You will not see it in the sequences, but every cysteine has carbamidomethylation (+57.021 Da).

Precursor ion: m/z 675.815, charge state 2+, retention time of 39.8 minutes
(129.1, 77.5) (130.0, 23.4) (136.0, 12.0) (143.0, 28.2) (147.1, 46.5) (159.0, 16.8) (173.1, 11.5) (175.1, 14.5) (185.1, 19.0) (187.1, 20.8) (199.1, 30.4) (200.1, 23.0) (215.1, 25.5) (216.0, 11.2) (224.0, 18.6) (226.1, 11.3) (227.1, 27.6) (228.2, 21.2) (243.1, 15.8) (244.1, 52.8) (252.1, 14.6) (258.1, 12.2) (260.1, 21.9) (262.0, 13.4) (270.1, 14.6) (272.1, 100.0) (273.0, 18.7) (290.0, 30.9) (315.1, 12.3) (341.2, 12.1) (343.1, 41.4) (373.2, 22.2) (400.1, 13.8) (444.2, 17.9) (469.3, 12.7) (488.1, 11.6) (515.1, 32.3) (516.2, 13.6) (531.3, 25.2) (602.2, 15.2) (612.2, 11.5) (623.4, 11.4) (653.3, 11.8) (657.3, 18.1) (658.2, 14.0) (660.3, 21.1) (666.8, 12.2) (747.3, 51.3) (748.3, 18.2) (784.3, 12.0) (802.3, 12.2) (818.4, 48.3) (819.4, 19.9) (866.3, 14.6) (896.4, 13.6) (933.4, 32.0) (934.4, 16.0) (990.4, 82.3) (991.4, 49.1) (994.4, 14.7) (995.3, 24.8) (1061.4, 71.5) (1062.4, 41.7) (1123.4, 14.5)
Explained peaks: 147.1 [y1 +K], 260.1 [y2 +L], 373.2 [y3 +L], 444.2 [y4 +A], 531.3 [y5 +S], 660.3 [y6 +E], 747.3 [y7 +S], 818.4 [y8 +A], 933.4 [y9 +D], 990.4 [y10 +G], 1061.4 [y11 +A], 290.0 [b2 +EC], 129.1 [y1-H2O], 343.1 [b3-H2O], 400.1 [b4-H2O], 515.1 [b5-H2O], 262.0 [a2], 666.8 [precursor-H2O²⁺], 516.2 [b5-H2O M+1], 748.3 [y7 M+1], 819.4 [y8 M+1], 934.4 [y9 M+1], 991.4 [y10 M+1], 1062.4 [y11 M+1]
Interpretation: ECAGDASESALLK, 0.99
Calculated monoisotopic mass: 1349.6133 Da
Share of listed intensity explained: 51%
Bonds covered: 11 of 12
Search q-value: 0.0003

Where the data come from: The origin of the sample is Exaiptasia diaphana. Sample details: material: host tissue fraction (symbionts removed). The proteins underwent trypsin digestion. These are HCD spectra acquired on Orbitrap Fusion Lumos. Expect fragment mass errors of up to 0.5 m/z.